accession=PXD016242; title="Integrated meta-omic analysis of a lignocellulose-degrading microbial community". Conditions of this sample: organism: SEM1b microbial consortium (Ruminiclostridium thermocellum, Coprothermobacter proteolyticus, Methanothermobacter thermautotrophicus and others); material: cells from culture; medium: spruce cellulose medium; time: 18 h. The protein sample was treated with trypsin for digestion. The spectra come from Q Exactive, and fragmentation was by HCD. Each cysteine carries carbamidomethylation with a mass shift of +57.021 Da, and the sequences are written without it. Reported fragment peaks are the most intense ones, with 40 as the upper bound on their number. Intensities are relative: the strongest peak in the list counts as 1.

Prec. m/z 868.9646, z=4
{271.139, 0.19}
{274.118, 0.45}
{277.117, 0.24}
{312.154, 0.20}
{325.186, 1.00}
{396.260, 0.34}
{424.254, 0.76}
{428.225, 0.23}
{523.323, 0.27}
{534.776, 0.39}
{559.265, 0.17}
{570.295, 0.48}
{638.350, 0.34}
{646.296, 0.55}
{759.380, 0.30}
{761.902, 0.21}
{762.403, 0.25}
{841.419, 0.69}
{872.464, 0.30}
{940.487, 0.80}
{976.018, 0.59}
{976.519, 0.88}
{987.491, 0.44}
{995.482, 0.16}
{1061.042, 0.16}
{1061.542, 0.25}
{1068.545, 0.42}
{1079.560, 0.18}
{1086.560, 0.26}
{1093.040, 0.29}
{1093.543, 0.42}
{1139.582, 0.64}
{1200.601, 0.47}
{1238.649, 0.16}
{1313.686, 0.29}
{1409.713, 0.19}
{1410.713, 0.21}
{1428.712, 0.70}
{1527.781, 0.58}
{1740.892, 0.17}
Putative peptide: GVIFHTDAVQAVGNIPINVVDLNVDLLSMSGHK
Est. probability: 99%
Chemical formula: C154H250N42O47S | Share of listed intensity explained: 83% | Cleavages seen: 19 of 32 | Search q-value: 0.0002 | Organism: Acetivibrio thermocellus
Assignments:
428.225	y4
559.265	y5
646.296	y6
759.380	y7
872.464	y8
987.491	y9
1086.560	y10
1200.601	y11
1313.686	y12
1428.712	y13
1527.781	y14
1740.892	y16
976.018	y18++
841.419	b8
940.487	b9
1068.545	b10
534.776	b10++
1139.582	b11
570.295	b11++
1238.649	b12
1409.713	b14
761.902	b15++
1410.713	y13-H2O
271.139	internal VGN
325.186	internal NIP
424.254	internal PINV
523.323	internal PINVV
638.350	internal PINVVD
762.403	b15++ iso1
976.519	y18++ iso1